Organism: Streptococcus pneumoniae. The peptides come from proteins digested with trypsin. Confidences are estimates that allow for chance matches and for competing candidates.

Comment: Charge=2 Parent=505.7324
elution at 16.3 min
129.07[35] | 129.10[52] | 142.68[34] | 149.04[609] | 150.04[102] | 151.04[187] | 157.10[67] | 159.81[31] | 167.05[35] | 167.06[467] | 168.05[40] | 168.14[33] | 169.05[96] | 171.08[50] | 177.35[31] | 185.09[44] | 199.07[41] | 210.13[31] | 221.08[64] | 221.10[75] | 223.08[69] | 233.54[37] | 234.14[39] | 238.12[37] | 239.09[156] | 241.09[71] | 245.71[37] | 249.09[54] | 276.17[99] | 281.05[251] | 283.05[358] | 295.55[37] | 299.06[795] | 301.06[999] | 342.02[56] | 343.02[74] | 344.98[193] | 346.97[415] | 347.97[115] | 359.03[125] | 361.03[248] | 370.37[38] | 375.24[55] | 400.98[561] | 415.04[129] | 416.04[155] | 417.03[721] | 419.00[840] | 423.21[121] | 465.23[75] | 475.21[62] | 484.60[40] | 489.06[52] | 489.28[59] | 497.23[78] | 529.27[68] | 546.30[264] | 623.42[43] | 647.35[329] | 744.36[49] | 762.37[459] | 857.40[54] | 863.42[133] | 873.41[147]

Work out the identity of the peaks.
276.17 = y2 +TR, 375.24 = y3 +V, 489.28 = y4 +N, 546.30 = y5 +G, 647.35 = y6 +T, 762.37 = y7 +D, 863.42 = y8 +T, 249.09 = b2 +M[Oxidation]T, 529.27 = y5-17, 744.36 = y7-18, 423.21 = y8-18^2, 185.09 = b2-64, 221.10 = a2

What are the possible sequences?
M[Oxidation]TDTGNVTR
Assignment confidence: firm

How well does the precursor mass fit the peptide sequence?
Against the calculated m/z of 505.7322, the error is +0.4 ppm.

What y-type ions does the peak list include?
y2, y3, y4, y5, y6, y7 and y8.